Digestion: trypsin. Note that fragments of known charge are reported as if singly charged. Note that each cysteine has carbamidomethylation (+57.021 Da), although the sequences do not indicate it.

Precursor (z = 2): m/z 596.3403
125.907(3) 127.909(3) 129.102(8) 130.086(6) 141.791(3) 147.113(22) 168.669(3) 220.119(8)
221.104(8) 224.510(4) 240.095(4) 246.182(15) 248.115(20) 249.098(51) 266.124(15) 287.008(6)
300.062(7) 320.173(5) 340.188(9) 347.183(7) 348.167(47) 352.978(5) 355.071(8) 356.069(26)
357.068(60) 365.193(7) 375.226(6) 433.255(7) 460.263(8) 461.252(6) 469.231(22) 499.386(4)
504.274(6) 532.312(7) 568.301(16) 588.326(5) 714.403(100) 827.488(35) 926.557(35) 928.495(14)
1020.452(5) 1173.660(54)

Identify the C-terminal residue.
It is lysine (K).

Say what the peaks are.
{"y1 +K": 147.113, "y2 +V": 246.182, "y3 +E": 375.226, "y6 +PLE": 714.403, "y7 +I": 827.488, "y8 +V": 926.557, "y9 2+ +H": 532.312, "b2 +QH": 266.124, "b3 +V": 365.193, "y1-H2O": 129.102, "y1-NH3": 130.086, "b2-H2O": 248.115, "b2-NH3": 249.098, "b3-H2O": 347.183, "b3-NH3": 348.167, "b4-H2O": 460.263, "b4-NH3": 461.252, "b8-H2O": 928.495, "int PLE": 340.188, "int PLEE": 469.231, "int PLEEV": 568.301}

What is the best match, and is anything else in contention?
QHVIPLEEVK
Est. probability: 99%

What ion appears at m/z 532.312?
The identity of the m/z 532.312 peak is y9 2+: the last 9 residues (HVIPLEEVK), charge 2+.

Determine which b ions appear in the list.
b2 and b3.

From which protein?
Pleckstrin homology domain-containing family F member 2 isoform X1 (LOC118265814, A0A9R0CZG9, Spodoptera frugiperda), residues 77 to 86; number of other genes with the same peptide: 2.

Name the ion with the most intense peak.
m/z 714.403 is labelled y6, which refers to the last 6 residues (PLEEVK), charge 1+.